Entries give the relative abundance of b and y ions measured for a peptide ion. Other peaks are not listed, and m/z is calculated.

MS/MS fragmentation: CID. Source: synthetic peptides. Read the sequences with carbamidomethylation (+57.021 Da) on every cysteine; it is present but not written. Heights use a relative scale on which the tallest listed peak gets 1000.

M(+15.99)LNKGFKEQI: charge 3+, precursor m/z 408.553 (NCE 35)
132.102;115 "y1"
261.127;77 "b2"
354.181;77 "b6 2+"
361.198;77 "y6 2+"
375.170;192 "b3"
482.267;346 "y8 2+"
517.298;77 "y4"
538.809;423 "y9 2+"
546.779;1000 "b9 2+"
707.354;77 "b6"

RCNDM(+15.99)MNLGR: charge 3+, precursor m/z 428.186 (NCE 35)
159.073;18 "b2 2+"
173.116;70 "y3 2+"
175.119;193 "y1"
216.095;18 "b3 2+"
230.137;281 "y4 2+"
232.140;491 "y2"
273.608;70 "b4 2+"
295.658;263 "y5 2+"
317.139;70 "b2"
345.224;579 "y3"
347.126;649 "b5 2+"
369.175;193 "y6 2+"
412.646;351 "b6 2+"
459.267;1000 "y4"
469.668;368 "b7 2+"
483.710;53 "y8 2+"
526.210;614 "b8 2+"
546.209;263 "b4"
563.726;35 "y9 2+"
590.308;491 "y5"
693.244;421 "b5"
737.343;18 "y6"
824.285;53 "b6"

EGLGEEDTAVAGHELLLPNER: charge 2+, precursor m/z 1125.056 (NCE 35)
515.257;1000 "y4"
615.262;12 "b6"
628.341;494 "y5"
633.784;12 "b13 2+"
674.373;24 "y12 2+"
698.305;12 "b14 2+"
730.289;48 "b7"
741.425;193 "y6"
754.847;24 "b15 2+"
760.415;169 "y14 2+"
817.928;72 "y15 2+"
831.337;36 "b8"
854.509;277 "y7"
867.931;24 "b17 2+"
882.450;120 "y16 2+"
902.374;48 "b9"
946.971;60 "y17 2+"
973.479;12 "b19 2+"
975.482;72 "y18 2+"
983.552;301 "y8"
1001.442;108 "b10"
1032.024;96 "y19 2+"
1038.000;36 "b20 2+"
1060.535;229 "y20 2+"
1072.479;84 "b11"
1177.632;494 "y10"
1248.670;687 "y11"
1266.560;84 "b13"
1347.738;205 "y12"
1395.602;157 "b14"
1418.775;145 "y13"
1508.686;60 "b15"
1519.823;229 "y14"
1621.770;241 "b16"
1634.850;72 "y15"
1734.854;458 "b17"
1763.892;12 "y16"

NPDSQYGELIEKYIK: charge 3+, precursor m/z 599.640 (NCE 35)
212.103;42 "b2"
276.181;21 "y4 2+"
340.703;42 "y5 2+"
397.245;83 "y6 2+"
414.162;42 "b4"
423.260;42 "y3"
453.787;271 "y7 2+"
518.308;62 "y8 2+"
542.221;42 "b5"
546.819;479 "y9 2+"
551.355;104 "y4"
628.350;562 "y10 2+"
680.398;104 "y5"
687.830;83 "b12 2+"
692.380;146 "y11 2+"
705.284;42 "b6"
735.896;1000 "y12 2+"
769.362;62 "b13 2+"
793.482;896 "y6"
825.904;42 "b14 2+"
841.935;271 "y14 2+"
891.348;62 "b8"
906.566;21 "y7"

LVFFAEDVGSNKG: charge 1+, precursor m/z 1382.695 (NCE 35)
405.209;33 "y4"
462.231;439 "y5"
507.297;55 "b4"
561.299;1000 "y6"
578.334;286 "b5"
676.326;879 "y7"
707.376;264 "b6"
805.369;527 "y8"
822.403;571 "b7"
876.406;583 "y9"
921.472;527 "b8"
978.493;187 "b9"
1023.474;450 "y10"
1065.525;77 "b10"
1170.543;396 "y11"
1179.568;66 "b11"
1269.611;66 "y12"
1307.663;44 "b12"

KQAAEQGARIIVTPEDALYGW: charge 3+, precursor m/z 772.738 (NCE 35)
262.119;90 "y2"
425.182;110 "y3"
470.752;10 "b9 2+"
527.294;20 "b10 2+"
538.266;20 "y4"
583.836;70 "b11 2+"
633.370;390 "b12 2+"
683.894;340 "b13 2+"
724.330;10 "y6"
796.941;20 "b15 2+"
854.455;50 "b16 2+"
889.973;270 "b17 2+"
946.515;920 "b18 2+"
950.425;120 "y8"
1028.047;1000 "b19 2+"
1051.473;120 "y9"
1053.580;20 "b10"
1056.558;580 "b20 2+"
1150.542;20 "y10"

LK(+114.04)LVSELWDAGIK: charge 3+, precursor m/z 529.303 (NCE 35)
159.113;20 "y3 2+"
260.197;20 "y2"
284.694;10 "b4 2+"
317.218;50 "y3"
328.211;20 "b5 2+"
345.184;260 "y6 2+"
356.229;60 "b2"
388.255;60 "y4"
392.732;100 "b6 2+"
401.727;360 "y7 2+"
449.274;750 "b7 2+"
466.248;50 "y8 2+"
469.313;30 "b3"
503.282;330 "y5"
509.764;80 "y9 2+"
542.313;90 "b8 2+"
559.298;10 "y10 2+"
568.382;80 "b4"
599.827;40 "b9 2+"
615.840;40 "y11 2+"
635.346;70 "b10 2+"
655.414;60 "b5"
663.856;50 "b11 2+"
689.362;1000 "y6"
720.398;120 "b12 2+"
736.909;40 "y12 2+"
784.456;430 "b6"
802.446;120 "y7"
897.540;150 "b7"
931.488;10 "y8"

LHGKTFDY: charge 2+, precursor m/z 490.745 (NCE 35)
182.081;190 "y1"
251.150;550 "b2"
269.161;10 "b5 2+"
297.108;50 "y2"
308.172;40 "b3"
400.208;420 "b7 2+"
434.203;1000 "y7 2+"
537.314;20 "b5"
545.224;10 "y4"
673.319;40 "y5"
684.383;50 "b6"
730.341;910 "y6"
799.410;180 "b7"
867.400;20 "y7"

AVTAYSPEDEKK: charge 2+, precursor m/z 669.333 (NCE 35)
272.160;50 "b3"
275.208;50 "y2"
343.198;60 "b4"
373.190;10 "y6 2+"
404.250;50 "y3"
416.706;20 "y7 2+"
498.238;90 "y8 2+"
506.261;60 "b5"
519.277;50 "y4"
533.756;120 "y9 2+"
584.280;1000 "y10 2+"
593.293;60 "b6"
633.814;50 "y11 2+"
648.320;20 "y5"
745.373;390 "y6"
819.388;20 "b8"
832.405;620 "y7"
934.415;30 "b9"
995.468;510 "y8"
1063.458;50 "b10"
1066.505;160 "y9"
1167.553;180 "y10"
1191.553;20 "b11"

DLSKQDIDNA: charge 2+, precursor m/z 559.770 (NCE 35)
204.098;90 "y2"
229.118;300 "b2"
316.150;100 "b3"
319.125;350 "y3"
344.169;10 "b6 2+"
400.711;50 "b7 2+"
432.209;70 "y4"
444.245;80 "b4"
445.714;90 "y8 2+"
458.225;80 "b8 2+"
502.256;70 "y9 2+"
515.246;740 "b9 2+"
547.236;90 "y5"
572.304;120 "b5"
675.294;130 "y6"
687.331;170 "b6"
800.415;1000 "b7"
803.389;180 "y7"
890.421;850 "y8"
915.442;410 "b8"

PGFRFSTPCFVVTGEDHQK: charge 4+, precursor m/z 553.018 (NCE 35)
206.619;50 "y3 2+"
219.438;20 "y5 3+"
229.629;10 "b4 2+"
264.132;20 "y4 2+"
272.128;40 "y7 3+"
275.171;50 "y2"
302.150;20 "b3"
303.163;40 "b5 2+"
328.654;20 "y5 2+"
338.173;10 "y9 3+"
346.679;20 "b6 2+"
357.164;140 "y6 2+"
387.196;40 "y10 3+"
397.203;100 "b7 2+"
407.688;310 "y7 2+"
412.230;60 "y3"
440.540;70 "y11 3+"
445.730;60 "b8 2+"
457.222;210 "y8 2+"
458.251;90 "b4"
472.891;360 "y12 3+"
506.757;160 "y9 2+"
525.745;710 "b9 2+"
527.257;320 "y4"
535.584;670 "y14 3+"
580.291;110 "y10 2+"
584.607;70 "y15 3+"
599.279;830 "b10 2+"
605.319;80 "b5"
636.640;260 "y16 3+"
645.633;150 "b17 3+"
648.813;1000 "b11 2+"
656.300;150 "y5"
660.306;90 "y11 2+"
685.663;150 "y17 3+"
688.320;120 "b18 3+"
692.352;190 "b6"
698.348;480 "b12 2+"
704.670;430 "y18 3+"
708.832;400 "y12 2+"
713.321;470 "y6"
748.871;50 "b13 2+"
759.356;40 "y13 2+"
777.382;50 "b14 2+"
793.399;130 "b7"
802.872;100 "y14 2+"
814.369;540 "y7"
841.903;20 "b15 2+"
876.406;20 "y15 2+"
890.452;20 "b8"
899.417;60 "b16 2+"
913.437;210 "y8"
1012.506;20 "y9"
1050.483;30 "b9"

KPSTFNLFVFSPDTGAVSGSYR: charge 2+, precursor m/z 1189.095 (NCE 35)
414.235;10 "b4"
482.236;30 "y4"
561.303;40 "b5"
569.268;90 "y5"
634.837;10 "b11 2+"
668.336;60 "y6"
675.346;50 "b6"
683.364;20 "b12 2+"
739.373;30 "y7"
788.430;110 "b7"
791.401;40 "b14 2+"
796.395;90 "y8"
851.925;20 "y16 2+"
855.430;20 "b16 2+"
897.442;1000 "y9"
904.965;10 "b17 2+"
908.947;10 "y17 2+"
935.499;210 "b8"
976.991;130 "b19 2+"
982.481;10 "y18 2+"
1012.469;90 "y10"
1020.507;10 "b20 2+"
1033.005;20 "y19 2+"
1034.567;350 "b9"
1076.521;70 "y20 2+"
1102.039;10 "b21 2+"
1109.522;710 "y11"
1125.047;60 "y21 2+"
1181.635;30 "b10"
1196.554;320 "y12"
1268.667;250 "b11"
1343.623;910 "y13"
1365.720;10 "b12"
1442.691;500 "y14"
1480.747;320 "b13"
1581.795;20 "b14"
1589.759;450 "y15"
1702.844;110 "y16"
1709.853;50 "b16"
1808.922;40 "b17"
1816.886;90 "y17"
1963.955;30 "y18"